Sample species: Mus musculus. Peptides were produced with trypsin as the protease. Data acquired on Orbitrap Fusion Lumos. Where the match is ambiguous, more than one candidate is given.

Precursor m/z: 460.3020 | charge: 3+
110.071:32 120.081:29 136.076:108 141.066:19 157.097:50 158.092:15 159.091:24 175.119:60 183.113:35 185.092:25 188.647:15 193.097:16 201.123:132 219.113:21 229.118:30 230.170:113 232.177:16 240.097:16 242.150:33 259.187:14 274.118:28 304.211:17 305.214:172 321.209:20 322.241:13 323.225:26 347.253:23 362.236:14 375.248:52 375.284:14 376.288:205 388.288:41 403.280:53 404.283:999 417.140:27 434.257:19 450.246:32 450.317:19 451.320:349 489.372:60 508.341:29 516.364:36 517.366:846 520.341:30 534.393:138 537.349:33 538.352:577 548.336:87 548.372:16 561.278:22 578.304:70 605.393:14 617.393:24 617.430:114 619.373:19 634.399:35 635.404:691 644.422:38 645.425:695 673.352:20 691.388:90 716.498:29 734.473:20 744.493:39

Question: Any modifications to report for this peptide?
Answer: Yes, as follows: a TMTpro tag on the N-terminus and a TMTpro tag on K7.

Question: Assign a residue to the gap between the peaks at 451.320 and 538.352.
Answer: That is a gap of 87.032, so it matches serine (S) (residue mass 87.032).

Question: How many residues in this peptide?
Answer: 7 residues.

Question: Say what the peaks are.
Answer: 451.32 -> y1 +K(+304.21), 538.35 -> y2 +S, 635.40 -> y3 +P, 734.47 -> y4 +V, 404.28 -> b1 +(+304.21)-V, 517.37 -> b2 +I, 645.43 -> b3 +Q, 744.49 -> b4 +V, 520.34 -> y2-18, 617.39 -> y3-18, 376.29 -> a1, 489.37 -> a2, 617.43 -> a3, 716.50 -> a4, 157.10 -> internal PS-28, 185.09 -> internal PS, 242.15 -> internal IQ, 305.21 -> whole tag

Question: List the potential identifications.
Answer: (+304.21)-VIQVPSK(+304.21)
Conf.: high, 99%

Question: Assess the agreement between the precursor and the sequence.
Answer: Theoretical m/z 460.3020; mass error +0.1 ppm.

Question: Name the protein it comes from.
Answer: Selenium-binding protein 2 (Selenbp2, Q63836), residues 290 to 296 (shared; other genes: 1).